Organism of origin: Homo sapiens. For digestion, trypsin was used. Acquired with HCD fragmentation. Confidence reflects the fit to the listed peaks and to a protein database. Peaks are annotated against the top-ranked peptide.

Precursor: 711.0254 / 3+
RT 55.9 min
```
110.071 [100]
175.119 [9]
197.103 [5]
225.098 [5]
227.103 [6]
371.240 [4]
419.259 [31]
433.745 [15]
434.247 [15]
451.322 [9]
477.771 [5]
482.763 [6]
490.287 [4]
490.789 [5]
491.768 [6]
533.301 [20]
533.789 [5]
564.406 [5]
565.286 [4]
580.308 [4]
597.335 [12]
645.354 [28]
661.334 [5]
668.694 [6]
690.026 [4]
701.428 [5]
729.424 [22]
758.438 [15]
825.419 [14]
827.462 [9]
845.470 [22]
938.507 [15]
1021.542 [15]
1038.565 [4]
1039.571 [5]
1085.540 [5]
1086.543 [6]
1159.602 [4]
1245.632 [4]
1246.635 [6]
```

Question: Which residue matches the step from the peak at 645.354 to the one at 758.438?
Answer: Subtraction gives 113.084, which matches the residue mass of leucine or isoleucine (L/I) (113.084).

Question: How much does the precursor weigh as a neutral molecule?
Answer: Mass (neutral) 2130.054 Da, computed as (m/z − 1.00728) × 3.

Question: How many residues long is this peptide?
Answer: Length: 15 residues.

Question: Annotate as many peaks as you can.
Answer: {"y1": 175.119, "y5": 661.334, "b1": 419.259, "b3": 645.354, "b4": 758.438, "b5": 845.470, "b6 2+": 491.768, "b7 2+": 565.286, "y3-CH4SO": 371.240, "y5-CH4SO": 597.335, "y7-CH4SO": 825.419, "y8-CH4SO": 938.507, "y9-CH4SO": 1085.540, "b5-H2O": 827.462, "b6-H2O 2+": 482.763, "int(SH-CO)": 197.103, "int(SH)": 225.098, "int(PE)": 227.103, "imm(H)": 110.071, "y9-CH4SO iso1": 1086.543}

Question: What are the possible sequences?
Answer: (tmtpro)-NPEISHM(ox)LNNPELM(ox)R
Confidence: 99%
Competing matches: none close